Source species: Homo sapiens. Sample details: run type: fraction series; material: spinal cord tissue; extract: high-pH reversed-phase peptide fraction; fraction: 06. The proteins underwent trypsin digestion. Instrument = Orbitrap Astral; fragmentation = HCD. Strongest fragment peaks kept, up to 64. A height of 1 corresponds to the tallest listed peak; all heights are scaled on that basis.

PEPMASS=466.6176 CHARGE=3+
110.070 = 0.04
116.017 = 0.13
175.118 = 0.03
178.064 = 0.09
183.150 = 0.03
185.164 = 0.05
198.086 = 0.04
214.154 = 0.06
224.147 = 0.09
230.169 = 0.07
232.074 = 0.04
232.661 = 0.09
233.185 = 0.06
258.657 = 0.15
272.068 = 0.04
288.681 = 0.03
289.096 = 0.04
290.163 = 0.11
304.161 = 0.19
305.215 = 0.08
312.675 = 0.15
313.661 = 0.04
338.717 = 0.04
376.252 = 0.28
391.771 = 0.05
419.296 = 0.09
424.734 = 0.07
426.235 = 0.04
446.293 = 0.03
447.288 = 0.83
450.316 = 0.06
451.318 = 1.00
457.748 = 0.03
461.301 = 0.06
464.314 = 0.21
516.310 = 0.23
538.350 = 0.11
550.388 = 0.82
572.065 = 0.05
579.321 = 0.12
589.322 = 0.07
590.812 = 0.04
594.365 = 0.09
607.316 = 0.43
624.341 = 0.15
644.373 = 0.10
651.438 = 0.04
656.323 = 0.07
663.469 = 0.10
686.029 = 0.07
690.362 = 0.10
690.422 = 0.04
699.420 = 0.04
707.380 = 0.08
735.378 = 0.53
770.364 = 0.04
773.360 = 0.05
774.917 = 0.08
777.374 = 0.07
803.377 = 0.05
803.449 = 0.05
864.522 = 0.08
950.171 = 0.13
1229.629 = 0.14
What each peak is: y1 = 451.32 | b2 = 447.29 | y2 = 550.39 | b4 = 735.38 | b3 = 607.32 | b1 = 376.25 | a3 = 579.32 | y3 = 663.47 | a2 = 419.30 | a4 = 707.38 | intact tag = 305.22 | precursor 2+ = 699.42 | internal AC[Carbamidomethyl] = 232.07 | internal C[Carbamidomethyl]Q = 289.10
Shortlist:
1. [TMTpro]-AAC[Carbamidomethyl]QLVK[TMTpro], probability 0.99
Mods: a TMTpro tag on the N-terminus, carbamidomethylation on C3 and a TMTpro tag on K7; Chemical formula: C49[13C]14H110N12[15N]4O16S; Calculated monoisotopic mass: 1396.8358 Da; Precursor error: -3.4 ppm; Share of listed intensity explained: 53%; Bond coverage: 6 of 6; Protein's organism: Homo sapiens; Stretches of unproven order: none